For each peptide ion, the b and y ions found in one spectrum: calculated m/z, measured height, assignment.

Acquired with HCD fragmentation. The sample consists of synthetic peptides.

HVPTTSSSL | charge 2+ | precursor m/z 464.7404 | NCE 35
(797.379, 3) "b8"
(710.347, 5) "b7"
(692.346, 16) "y7"
(623.315, 6) "b6"
(536.283, 9) "b5"
(435.235, 11) "b4"
(393.198, 2) "y4"
(306.166, 2) "y3"
(237.135, 100) "b2"
(219.134, 48) "y2"
(132.102, 48) "y1"
(110.071, 15) "immonium H"

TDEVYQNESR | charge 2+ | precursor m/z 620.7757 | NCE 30
(1139.496, 4) "y9"
(1024.469, 20) "y8"
(895.427, 31) "y7"
(796.358, 100) "y6"
(633.295, 32) "y5"
(608.256, 2) "b5"
(505.237, 20) "y4"
(448.217, 1) "y7^2"
(445.193, 15) "b4"
(398.683, 5) "y6^2"
(391.194, 5) "y3"
(346.124, 62) "b3"
(317.151, 1) "y5^2"
(262.151, 10) "y2"
(217.082, 45) "b2"
(175.119, 3) "y1"

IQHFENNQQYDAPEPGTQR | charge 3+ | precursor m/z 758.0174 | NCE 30
(1488.650, 5) "b12"
(1417.613, 6) "b11"
(1261.581, 4) "y11"
(1139.523, 8) "b9"
(1133.522, 20) "y10"
(1011.464, 17) "b8"
(970.459, 33) "y9"
(883.406, 9) "b7"
(855.432, 28) "y8"
(784.395, 100) "y7"
(769.363, 7) "b6"
(752.345, 7) "y13^2"
(709.310, 7) "b11^2"
(687.342, 11) "y6"
(655.320, 9) "b5"
(651.797, 4) "b10^2"
(570.265, 15) "b9^2"
(558.299, 76) "y5"
(526.277, 5) "b4"
(506.236, 19) "b8^2"
(461.247, 3) "y4"
(442.206, 7) "b7^2"
(428.220, 6) "y8^2"
(392.701, 19) "y7^2"
(379.209, 7) "b3"
(303.178, 4) "y2"
(279.653, 14) "y5^2"
(242.150, 4) "b2"
(175.119, 7) "y1"

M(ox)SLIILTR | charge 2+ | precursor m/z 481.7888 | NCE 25
(815.535, 8) "y7"
(728.503, 18) "y6"
(615.419, 100) "y5"
(574.327, 3) "b5"
(502.335, 56) "y4"
(461.243, 9) "b4"
(389.251, 24) "y3"
(348.159, 53) "b3"
(276.167, 8) "y2"
(235.075, 27) "b2"
(175.119, 4) "y1"

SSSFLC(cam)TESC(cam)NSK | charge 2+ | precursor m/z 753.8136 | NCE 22
(1360.514, 3) "b12"
(1332.556, 5) "y11"
(1273.482, 1) "b11"
(1245.524, 9) "y10"
(1098.455, 44) "y9"
(999.409, 3) "b9"
(985.371, 100) "y8"
(912.377, 4) "b8"
(825.341, 41) "y7"
(783.334, 2) "b7"
(724.293, 17) "y6"
(710.298, 3) "y12^2"
(682.286, 8) "b6"
(666.782, 26) "y11^2"
(623.266, 15) "y10^2"
(595.250, 22) "y5"
(549.731, 9) "y9^2"
(522.256, 22) "b5"
(508.218, 10) "y4"
(493.189, 1) "y8^2"
(409.172, 14) "b4"
(348.188, 8) "y3"
(262.103, 5) "b3"
(234.145, 5) "y2"
(175.071, 3) "b2"
(147.113, 3) "y1"

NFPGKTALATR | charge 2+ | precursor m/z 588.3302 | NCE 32
(914.542, 56) "y9"
(900.494, 12) "b9"
(829.457, 13) "b8"
(817.489, 14) "y8"
(760.468, 4) "y7"
(716.373, 18) "b7"
(632.373, 22) "y6"
(531.325, 16) "y5"
(531.309, 16) "y10^2"
(460.288, 4) "y4"
(457.775, 100) "y9^2"
(416.193, 1) "b4"
(409.248, 4) "y8^2"
(380.737, 4) "y7^2"
(359.171, 3) "b3"
(347.204, 4) "y3"
(276.167, 1) "y2"
(262.119, 7) "b2"
(175.119, 5) "y1"

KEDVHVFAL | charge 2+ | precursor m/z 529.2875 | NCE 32
(929.473, 3) "y8"
(926.473, 5) "b8"
(855.436, 7) "b7"
(800.430, 2) "y7"
(708.367, 36) "b6"
(685.403, 1) "y6"
(609.299, 79) "b5"
(586.335, 4) "y5"
(472.240, 12) "b4"
(463.740, 24) "b8^2"
(449.276, 1) "y4"
(428.222, 41) "b7^2"
(373.172, 8) "b3"
(354.687, 72) "b6^2"
(350.207, 9) "y3"
(305.153, 100) "b5^2"
(258.145, 3) "b2"
(203.139, 35) "y2"
(132.102, 21) "y1"

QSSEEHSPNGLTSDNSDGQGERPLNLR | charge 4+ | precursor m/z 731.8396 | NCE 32
(1166.507, 2) "b11"
(1139.628, 3) "y10"
(1114.039, 4) "y21^2"
(1070.522, 9) "y20^2"
(1053.423, 5) "b10"
(1021.996, 3) "y19^2"
(964.975, 21) "y18^2"
(936.464, 9) "y17^2"
(932.764, 3) "y26^3"
(903.753, 5) "y25^3"
(879.922, 94) "y16^2"
(829.398, 88) "y15^2"
(785.882, 64) "y14^2"
(785.306, 5) "b7"
(728.369, 82) "y13^2"
(714.017, 4) "y20^3"
(698.274, 3) "b6"
(671.347, 34) "y12^2"
(634.281, 2) "b12^2"
(627.831, 17) "y11^2"
(612.383, 14) "y5"
(586.950, 2) "y16^3"
(570.318, 100) "y10^2"
(541.807, 4) "y9^2"
(527.215, 3) "b10^2"
(477.778, 5) "y8^2"
(384.746, 5) "y6^2"
(288.203, 3) "y2"
(216.098, 8) "b2"
(175.119, 16) "y1"

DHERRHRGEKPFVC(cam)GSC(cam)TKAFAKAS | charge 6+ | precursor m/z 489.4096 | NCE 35
(694.338, 6) "b5"
(651.332, 9) "b10^2"
(650.315, 14) "b16^3"
(644.295, 20) "y12^2"
(621.304, 12) "b15^3"
(602.297, 16) "b14^3"
(594.325, 25) "y6"
(587.285, 11) "b9^2"
(564.279, 34) "y11^2"
(548.954, 48) "b13^3"
(535.769, 10) "y10^2"
(523.287, 18) "y5"
(515.931, 90) "b12^3"
(494.253, 6) "b7^2"
(492.253, 12) "y9^2"
(466.908, 9) "b11^3"
(434.557, 15) "b10^3"
(429.866, 3) "y12^3"
(412.237, 4) "y8^2"
(391.859, 4) "b9^3"
(382.136, 21) "b3"
(376.219, 100) "y4"
(361.713, 3) "y7^2"
(347.673, 3) "b5^2"
(305.182, 24) "y3"
(262.147, 3) "y5^2"
(253.093, 22) "b2"
(177.087, 24) "y2"
(127.050, 6) "b2^2"
(106.050, 84) "y1"

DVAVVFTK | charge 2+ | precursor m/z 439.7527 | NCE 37
(664.403, 57) "y6"
(593.366, 18) "y5"
(494.297, 50) "y4"
(395.229, 97) "y3"
(286.140, 20) "b3"
(248.160, 100) "y2"
(215.103, 74) "b2"
(147.113, 50) "y1"

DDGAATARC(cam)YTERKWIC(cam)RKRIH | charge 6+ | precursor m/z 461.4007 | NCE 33
(669.349, 8) "y14^3"
(648.877, 7) "y9^2"
(616.005, 6) "y13^3"
(561.651, 24) "y12^3"
(527.968, 11) "y11^3"
(491.790, 5) "y7^2"
(484.954, 11) "y10^3"
(435.248, 4) "y6^2"
(390.222, 2) "y8^3"
(359.120, 4) "b4"
(288.083, 18) "b3"
(269.161, 4) "y2"
(231.061, 56) "b2"
(156.077, 100) "y1"

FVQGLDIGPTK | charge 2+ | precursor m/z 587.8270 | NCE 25
(1027.578, 4) "y10"
(928.510, 71) "y9"
(927.493, 1) "b9"
(830.441, 1) "b8"
(800.451, 80) "y8"
(773.419, 2) "b7"
(743.430, 9) "y7"
(660.335, 3) "b6"
(630.346, 20) "y6"
(545.308, 4) "b5"
(515.319, 23) "y5"
(514.293, 16) "y10^2"
(464.759, 86) "y9^2"
(432.224, 7) "b4"
(402.235, 49) "y4"
(400.729, 1) "y8^2"
(375.203, 40) "b3"
(372.219, 1) "y7^2"
(345.213, 13) "y3"
(315.676, 1) "y6^2"
(248.160, 2) "y2"
(247.144, 100) "b2"
(147.113, 5) "y1"

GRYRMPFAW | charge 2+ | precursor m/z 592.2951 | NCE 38
(970.460, 19) "y7"
(908.456, 27) "b7"
(520.255, 8) "y4"
(490.250, 22) "b8^2"
(454.732, 20) "b7^2"
(276.134, 28) "y2"
(267.151, 10) "b4^2"
(214.130, 9) "b2"
(205.097, 100) "y1"

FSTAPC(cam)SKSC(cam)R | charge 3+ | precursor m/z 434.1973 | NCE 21
(894.392, 6) "y7"
(637.309, 2) "y5"
(577.258, 87) "y10^2"
(550.277, 1) "y4"
(533.742, 100) "y9^2"
(483.721, 14) "b9^2"
(483.218, 31) "y8^2"
(447.700, 73) "y7^2"
(422.182, 22) "y3"
(399.173, 1) "y6^2"
(336.155, 2) "b3"
(319.158, 1) "y5^2"
(235.108, 21) "b2"
(175.119, 2) "y1"